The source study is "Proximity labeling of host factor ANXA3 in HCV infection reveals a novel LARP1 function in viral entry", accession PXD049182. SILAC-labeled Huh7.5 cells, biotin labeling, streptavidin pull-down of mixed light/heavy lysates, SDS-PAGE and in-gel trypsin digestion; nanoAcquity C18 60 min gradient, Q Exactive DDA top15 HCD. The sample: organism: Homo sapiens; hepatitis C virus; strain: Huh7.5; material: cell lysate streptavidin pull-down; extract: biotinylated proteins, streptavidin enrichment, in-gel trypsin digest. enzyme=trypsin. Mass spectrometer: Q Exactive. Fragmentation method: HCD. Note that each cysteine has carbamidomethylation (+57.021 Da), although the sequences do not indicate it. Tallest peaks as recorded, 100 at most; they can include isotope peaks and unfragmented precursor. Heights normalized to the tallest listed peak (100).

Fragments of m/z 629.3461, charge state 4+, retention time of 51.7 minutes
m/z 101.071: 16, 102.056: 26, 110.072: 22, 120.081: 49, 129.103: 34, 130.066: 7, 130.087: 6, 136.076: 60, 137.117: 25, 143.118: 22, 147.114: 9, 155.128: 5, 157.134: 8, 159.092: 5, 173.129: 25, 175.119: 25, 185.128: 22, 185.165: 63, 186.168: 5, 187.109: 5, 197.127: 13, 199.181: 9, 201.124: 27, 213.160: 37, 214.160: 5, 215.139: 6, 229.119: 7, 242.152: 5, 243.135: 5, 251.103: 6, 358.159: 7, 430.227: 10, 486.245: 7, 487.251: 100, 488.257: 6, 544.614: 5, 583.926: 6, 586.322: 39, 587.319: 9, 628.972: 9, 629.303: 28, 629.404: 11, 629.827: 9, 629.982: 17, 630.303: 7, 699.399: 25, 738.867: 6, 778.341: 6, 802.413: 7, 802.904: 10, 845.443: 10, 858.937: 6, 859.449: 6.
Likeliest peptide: VLEDSDLK(+8)K(+8)SDIDEIVLVGGSTR(+10)
Estimated confidence: 90%
PTMs: a heavy SILAC label on K8, a heavy SILAC label on K9 and a heavy SILAC label on R23; Formula: C88[13C]18H182N20[15N]8O40; Precursor error: +4.7 ppm; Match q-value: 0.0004; Protein: Endoplasmic reticulum chaperone BiP (HSPA5, P11021); Precursor neutral mass: 2513.355 Da
Assignments: Imm-E = 102.056, y1+ = 185.128, a2+ = 185.165, a2+ isotope = 186.168, y3++ = 187.109, b2+ = 213.160, internal LED = 358.159, y4+ = 430.227, y5+ = 487.251, y5+ isotope = 488.257, y6+ = 586.322, y7+ = 699.399, b14++ = 802.413, b15++ = 858.937